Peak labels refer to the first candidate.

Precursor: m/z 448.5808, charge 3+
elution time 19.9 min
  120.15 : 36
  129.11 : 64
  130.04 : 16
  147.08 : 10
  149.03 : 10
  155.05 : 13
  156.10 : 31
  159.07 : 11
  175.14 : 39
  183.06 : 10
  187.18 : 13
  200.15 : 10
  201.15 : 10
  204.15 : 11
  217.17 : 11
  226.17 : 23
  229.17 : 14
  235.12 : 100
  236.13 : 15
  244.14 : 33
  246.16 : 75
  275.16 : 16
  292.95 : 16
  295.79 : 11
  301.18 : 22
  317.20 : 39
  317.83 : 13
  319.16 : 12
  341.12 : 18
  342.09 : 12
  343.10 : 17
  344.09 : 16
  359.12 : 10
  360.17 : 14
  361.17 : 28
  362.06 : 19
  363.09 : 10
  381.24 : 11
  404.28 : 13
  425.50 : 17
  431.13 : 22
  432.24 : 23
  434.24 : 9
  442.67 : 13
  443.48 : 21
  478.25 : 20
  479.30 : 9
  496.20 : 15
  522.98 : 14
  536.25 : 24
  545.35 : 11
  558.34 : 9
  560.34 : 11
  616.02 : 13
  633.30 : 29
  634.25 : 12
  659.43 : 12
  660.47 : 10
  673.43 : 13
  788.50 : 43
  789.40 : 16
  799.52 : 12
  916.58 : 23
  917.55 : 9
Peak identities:
m/z 246.16: y(2)
m/z 788.50: y(7)
m/z 175.14: y(1)
m/z 361.17: y(3)
m/z 432.24: y(4)
m/z 916.58: y(8)
m/z 789.40: y(7)+i
m/z 229.17: b(2)
m/z 522.98: y(9)(2+)
m/z 673.43: y(6)
m/z 442.67: precursor-H2O(3+)
m/z 616.02: y(11)(2+)
m/z 799.52: b(7)
m/z 545.35: y(5)
m/z 201.15: a(2)
m/z 917.55: y(8)+i
m/z 558.34: y(10)(2+)
Peptide call: IDAKKDQLADAR
Confidence in the match: 0.99
Mass error: +0.1 ppm | Cleavages seen: 11 of 11 | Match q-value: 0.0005

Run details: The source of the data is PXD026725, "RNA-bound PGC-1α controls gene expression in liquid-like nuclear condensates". The sample material stems from Mus musculus. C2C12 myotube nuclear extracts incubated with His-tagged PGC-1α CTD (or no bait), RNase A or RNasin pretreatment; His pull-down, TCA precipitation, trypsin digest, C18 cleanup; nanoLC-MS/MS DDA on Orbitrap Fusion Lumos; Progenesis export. Peptides were produced with trypsin as the protease. MS2 resolution: low (0.5 m/z tolerance).